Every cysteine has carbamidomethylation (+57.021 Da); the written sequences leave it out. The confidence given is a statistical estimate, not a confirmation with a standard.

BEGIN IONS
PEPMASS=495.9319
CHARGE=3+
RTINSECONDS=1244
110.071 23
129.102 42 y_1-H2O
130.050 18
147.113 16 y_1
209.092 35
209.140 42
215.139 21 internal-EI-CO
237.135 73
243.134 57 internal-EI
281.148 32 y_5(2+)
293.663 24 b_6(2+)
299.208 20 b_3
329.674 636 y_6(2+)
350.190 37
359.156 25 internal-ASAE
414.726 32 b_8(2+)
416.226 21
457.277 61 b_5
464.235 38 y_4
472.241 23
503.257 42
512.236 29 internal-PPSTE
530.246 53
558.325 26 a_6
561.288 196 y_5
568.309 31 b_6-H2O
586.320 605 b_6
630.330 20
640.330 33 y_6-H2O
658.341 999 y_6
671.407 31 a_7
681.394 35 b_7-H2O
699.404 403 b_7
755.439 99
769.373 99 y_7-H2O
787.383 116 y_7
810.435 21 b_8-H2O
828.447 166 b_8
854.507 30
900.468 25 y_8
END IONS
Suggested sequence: KVASAEIEPPSTEK, 0.99
Molecular formula: C64H108N16O24 | Calculated monoisotopic mass: 1484.7722 Da | Precursor error: +1.1 ppm | Explained intensity: 88% | Stretches of unproven order: K1-A3, S4-A5, S11-E13

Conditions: Experimental condition: run type: standard. MS2 fragmentation method: HCD. Origin: chemical peptide synthesis.